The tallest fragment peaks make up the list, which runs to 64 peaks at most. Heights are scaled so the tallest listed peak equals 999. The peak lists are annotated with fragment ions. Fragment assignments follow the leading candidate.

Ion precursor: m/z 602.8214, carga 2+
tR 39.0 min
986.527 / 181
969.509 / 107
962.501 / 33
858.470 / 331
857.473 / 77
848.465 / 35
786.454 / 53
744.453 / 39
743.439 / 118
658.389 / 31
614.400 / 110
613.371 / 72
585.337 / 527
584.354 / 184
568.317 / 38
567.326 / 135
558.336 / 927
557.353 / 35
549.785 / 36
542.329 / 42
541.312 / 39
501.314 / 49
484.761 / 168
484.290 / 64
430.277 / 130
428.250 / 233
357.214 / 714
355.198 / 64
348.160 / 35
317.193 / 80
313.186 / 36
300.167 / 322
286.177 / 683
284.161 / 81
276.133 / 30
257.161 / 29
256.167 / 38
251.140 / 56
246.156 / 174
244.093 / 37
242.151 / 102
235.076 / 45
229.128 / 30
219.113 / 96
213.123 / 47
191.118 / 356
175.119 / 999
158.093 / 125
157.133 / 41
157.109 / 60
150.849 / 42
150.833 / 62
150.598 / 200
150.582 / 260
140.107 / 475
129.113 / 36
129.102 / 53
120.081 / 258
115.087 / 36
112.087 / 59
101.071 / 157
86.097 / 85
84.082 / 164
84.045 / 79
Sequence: unassigned

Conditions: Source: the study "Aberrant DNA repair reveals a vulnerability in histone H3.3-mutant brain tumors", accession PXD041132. Sample species: Homo sapiens. Recorded for this sample: strain: U2OS; material: cells (histone gel bands from total extract). Cleaved with trypsin. Acquisition details: instrument Q Exactive HF, fragmentation HCD.